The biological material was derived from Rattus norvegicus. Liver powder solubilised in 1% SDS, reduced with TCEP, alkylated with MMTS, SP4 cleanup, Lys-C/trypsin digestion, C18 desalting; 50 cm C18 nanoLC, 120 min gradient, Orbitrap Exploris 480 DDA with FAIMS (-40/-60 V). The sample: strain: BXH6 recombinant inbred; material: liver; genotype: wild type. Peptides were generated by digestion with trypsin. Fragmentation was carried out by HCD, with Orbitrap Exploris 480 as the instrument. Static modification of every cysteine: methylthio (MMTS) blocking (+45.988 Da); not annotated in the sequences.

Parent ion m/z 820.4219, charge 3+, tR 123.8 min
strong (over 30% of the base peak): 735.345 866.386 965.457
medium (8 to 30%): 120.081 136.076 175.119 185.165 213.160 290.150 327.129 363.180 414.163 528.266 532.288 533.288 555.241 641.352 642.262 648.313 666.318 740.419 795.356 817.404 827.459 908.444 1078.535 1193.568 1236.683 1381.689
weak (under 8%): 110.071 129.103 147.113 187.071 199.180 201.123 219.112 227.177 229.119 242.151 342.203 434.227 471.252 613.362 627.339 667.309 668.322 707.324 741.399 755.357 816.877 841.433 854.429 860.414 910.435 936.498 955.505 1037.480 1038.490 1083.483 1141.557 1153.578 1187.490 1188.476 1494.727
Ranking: {"LVEEGIVSPNDLDLVMSDGLGMR": "90%"}
Bond coverage: 16 of 22; Protein match: Lambda-crystallin homolog (Cryl1, Q811X6); Precursor neutral mass: 2458.244 Da; Residues the ladder does not order: L1-V2, E4-G5, P9-D11, G19-L20, G21-M22
Fragment assignments:
866.386 y8
735.345 y7
965.457 y9
740.419 b7
533.288 y5
641.352 b6
648.313 y6
555.241 internal-PNDLD
1381.689 b13
1193.568 y11
185.165 a2
213.160 b2
528.266 b5
363.180 y3
827.459 b8
1078.535 y10
414.163 internal-SPND
327.129 internal-PND
175.119 y1
1153.578 b11
229.119 internal-VE
201.123 internal-VE-28
187.071 internal-EG
860.414 y16^2+
342.203 b3
668.322 internal-PNDLDL